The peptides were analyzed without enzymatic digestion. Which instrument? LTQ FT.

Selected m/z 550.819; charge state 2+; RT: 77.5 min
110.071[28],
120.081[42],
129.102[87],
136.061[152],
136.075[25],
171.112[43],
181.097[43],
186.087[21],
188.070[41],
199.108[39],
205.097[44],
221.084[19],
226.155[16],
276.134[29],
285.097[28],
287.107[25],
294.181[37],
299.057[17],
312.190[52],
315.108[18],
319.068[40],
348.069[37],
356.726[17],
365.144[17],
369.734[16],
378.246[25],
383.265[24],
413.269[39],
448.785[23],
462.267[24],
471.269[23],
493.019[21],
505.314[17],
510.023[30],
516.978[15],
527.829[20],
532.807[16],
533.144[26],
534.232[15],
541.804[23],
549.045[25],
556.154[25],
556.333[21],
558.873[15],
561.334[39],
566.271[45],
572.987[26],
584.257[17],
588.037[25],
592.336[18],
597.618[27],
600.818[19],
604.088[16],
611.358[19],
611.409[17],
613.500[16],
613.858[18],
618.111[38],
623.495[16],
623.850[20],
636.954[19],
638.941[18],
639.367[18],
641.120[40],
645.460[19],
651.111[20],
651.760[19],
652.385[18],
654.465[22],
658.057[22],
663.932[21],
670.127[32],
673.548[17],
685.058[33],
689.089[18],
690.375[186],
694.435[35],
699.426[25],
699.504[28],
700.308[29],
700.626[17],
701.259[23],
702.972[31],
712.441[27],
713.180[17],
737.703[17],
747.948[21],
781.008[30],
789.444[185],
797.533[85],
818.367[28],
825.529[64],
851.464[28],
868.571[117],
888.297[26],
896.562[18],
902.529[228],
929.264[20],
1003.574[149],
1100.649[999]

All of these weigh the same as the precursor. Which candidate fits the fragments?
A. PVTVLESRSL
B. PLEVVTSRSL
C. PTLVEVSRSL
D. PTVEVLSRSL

C = PTLVEVSRSL. Looking at matched b and y ions, we get 3 for A, 3 for B, 9 for C and 5 for D.

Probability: 99%
Identified fragments: 171.112 a2; 181.097 b2-18; 199.108 b2; 294.181 b3-18; 312.190 b3; 462.267 y4; 561.334 y5; 639.367 b6; 690.375 y6; 789.444 y7; 902.529 y8; 1003.574 y9